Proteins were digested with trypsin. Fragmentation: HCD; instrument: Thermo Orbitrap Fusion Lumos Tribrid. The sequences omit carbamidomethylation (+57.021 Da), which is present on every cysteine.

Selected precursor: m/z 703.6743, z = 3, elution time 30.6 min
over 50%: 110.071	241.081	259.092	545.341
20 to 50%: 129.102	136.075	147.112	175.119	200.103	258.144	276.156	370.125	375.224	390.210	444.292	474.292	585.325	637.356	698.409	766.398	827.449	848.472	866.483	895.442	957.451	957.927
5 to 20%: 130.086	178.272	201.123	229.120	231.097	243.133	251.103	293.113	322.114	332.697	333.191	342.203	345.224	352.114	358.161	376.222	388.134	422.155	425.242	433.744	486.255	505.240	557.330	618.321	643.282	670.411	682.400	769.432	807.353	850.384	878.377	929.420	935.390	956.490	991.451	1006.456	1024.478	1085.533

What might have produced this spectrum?
- KVEEVLEEEEEEYVVEK [firm, 99%]

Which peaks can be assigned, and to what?
129.102 [y1-H2O]; 130.086 [y1-NH3]; 136.075 [imm Y]; 147.112 [y1]; 258.144 [y2-H2O]; 276.156 [y2]; 342.203 [int EVL]; 358.161 [int VEE]; 370.125 [int EEE-H2O]; 375.224 [y3]; 388.134 [int EEE]; 422.155 [int EEY]; 474.292 [y4]; 486.255 [b4]; 557.330 [a5]; 585.325 [b5]; 637.356 [y5]; 670.411 [a6]; 698.409 [b6]; 766.398 [y6]; 827.449 [b7]; 895.442 [y7]; 956.490 [b8]; 1024.478 [y8]; 1085.533 [b9]

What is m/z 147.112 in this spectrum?
You are looking at y1 at m/z 147.112, which corresponds to the last residue (K), charge 1+.

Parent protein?
Chromobox protein homolog 1 (CBX1, P83916), residues 9 to 25.

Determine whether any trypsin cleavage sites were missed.
The number of missed sites is 1: after K1.